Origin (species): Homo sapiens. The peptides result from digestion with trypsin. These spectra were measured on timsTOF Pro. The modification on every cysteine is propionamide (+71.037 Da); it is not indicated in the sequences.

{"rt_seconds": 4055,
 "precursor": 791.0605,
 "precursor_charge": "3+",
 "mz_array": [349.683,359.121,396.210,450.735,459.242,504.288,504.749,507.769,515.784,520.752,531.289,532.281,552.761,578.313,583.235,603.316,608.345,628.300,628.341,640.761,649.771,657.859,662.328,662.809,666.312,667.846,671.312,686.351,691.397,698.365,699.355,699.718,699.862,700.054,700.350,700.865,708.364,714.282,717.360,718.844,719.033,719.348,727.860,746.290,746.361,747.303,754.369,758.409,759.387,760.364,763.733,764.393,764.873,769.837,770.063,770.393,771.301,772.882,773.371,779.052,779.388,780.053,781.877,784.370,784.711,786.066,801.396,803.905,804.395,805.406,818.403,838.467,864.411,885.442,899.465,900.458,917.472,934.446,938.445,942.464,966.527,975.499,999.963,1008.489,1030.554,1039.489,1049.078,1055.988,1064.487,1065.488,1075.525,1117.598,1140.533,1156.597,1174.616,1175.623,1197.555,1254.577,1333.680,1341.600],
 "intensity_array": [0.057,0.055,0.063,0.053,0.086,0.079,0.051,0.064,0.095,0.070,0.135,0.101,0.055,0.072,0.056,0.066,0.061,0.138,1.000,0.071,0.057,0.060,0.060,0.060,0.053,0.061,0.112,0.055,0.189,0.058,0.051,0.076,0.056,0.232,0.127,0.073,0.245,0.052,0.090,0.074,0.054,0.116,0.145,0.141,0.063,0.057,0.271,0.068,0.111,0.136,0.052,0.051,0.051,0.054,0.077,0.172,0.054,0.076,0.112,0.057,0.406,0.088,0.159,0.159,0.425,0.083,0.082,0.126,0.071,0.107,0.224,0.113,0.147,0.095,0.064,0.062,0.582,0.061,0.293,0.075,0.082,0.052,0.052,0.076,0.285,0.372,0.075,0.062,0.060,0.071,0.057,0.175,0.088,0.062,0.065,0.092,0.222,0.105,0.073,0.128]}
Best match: unassigned